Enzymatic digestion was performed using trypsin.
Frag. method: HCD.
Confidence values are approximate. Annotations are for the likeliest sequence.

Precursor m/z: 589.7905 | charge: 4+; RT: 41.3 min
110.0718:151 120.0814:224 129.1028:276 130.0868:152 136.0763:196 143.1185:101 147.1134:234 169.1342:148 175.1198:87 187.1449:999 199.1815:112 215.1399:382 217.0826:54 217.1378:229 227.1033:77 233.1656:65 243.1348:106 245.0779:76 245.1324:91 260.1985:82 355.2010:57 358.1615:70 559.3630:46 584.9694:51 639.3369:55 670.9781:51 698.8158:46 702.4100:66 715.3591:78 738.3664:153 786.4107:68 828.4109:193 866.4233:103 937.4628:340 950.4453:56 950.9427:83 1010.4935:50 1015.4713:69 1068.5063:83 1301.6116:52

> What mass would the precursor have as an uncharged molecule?
2355.133 Da, i.e. (m/z − 1.00728) × 4.

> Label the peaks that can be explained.
147.11 y1 +K, 260.20 y2 +I, 639.34 y5 +SEY, 786.41 y6 +F, 1010.49 y8 +SH, 1301.61 y10 +YQ, 715.36 y11²⁺ +K, 828.41 y13²⁺ +PE, 950.45 y15²⁺ +DE, 215.14 b2 +TL, 129.10 y1-H2O, 130.09 y1-NH3, 187.14 a2, 217.08 SE internal, 227.10 EP internal, 243.13 IE internal, 245.08 ED internal, 355.20 PEK internal, 358.16 IED internal, 110.07 immonium H, 120.08 immonium F, 136.08 immonium Y, 950.94 y15²⁺ isotope

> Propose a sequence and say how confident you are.
TLIEDEPEKYQSHFSEYIK (confidence 99%)